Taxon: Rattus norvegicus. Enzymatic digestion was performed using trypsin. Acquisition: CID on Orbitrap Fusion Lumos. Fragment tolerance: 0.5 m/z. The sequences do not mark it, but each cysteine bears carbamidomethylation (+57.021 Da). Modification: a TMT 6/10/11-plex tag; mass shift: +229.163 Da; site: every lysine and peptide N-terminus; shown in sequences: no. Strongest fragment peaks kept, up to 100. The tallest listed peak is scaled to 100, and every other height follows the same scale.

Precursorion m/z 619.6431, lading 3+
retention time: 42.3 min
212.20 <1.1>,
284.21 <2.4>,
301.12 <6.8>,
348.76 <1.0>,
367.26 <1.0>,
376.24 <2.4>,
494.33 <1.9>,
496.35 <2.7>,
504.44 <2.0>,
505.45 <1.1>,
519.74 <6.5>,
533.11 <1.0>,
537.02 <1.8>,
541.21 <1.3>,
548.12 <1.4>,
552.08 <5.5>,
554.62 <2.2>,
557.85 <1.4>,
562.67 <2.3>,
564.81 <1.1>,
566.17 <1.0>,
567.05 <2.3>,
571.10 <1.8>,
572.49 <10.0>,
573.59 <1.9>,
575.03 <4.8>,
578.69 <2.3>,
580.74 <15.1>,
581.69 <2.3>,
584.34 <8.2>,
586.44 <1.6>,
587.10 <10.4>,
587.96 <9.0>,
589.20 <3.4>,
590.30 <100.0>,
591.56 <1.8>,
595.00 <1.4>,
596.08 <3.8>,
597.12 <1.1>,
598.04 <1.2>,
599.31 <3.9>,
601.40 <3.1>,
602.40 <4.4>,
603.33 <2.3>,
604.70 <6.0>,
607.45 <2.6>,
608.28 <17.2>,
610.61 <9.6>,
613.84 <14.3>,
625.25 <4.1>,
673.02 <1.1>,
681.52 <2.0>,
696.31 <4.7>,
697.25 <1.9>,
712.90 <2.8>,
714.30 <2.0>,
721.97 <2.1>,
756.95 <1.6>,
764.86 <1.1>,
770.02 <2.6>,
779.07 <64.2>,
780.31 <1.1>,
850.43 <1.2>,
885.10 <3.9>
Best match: HEEAPGHRPTTNPNA (confidence 0.99)
Modified residues: only the fixed ones
Calculated mass: 1855.9128 Da
Mass error: -2.9 ppm
Backbone bonds with an ion: 7 of 14
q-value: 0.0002
Protein match: Cysteine and glycine-rich protein 1 (Csrp1, P47875)
Residues: 92-106
Protein's organism: Rattus norvegicus
Specificity: one end was not made by the enzyme
Order taken from the database: H1-E2, P5-R8, P9-T11, P13-N14
Fragment assignments: y3 = 301.12; y7 = 714.30; y13++ = 681.52; b2 = 496.35; b3 = 625.25; b4 = 696.31; b11++ = 721.97; b12++ = 779.07; b14+++ = 590.30; y6-H2O = 599.31; b8++ or y11-H2O++ = 572.49; precursor-H2O+++ = 613.84; b4 iso1 = 697.25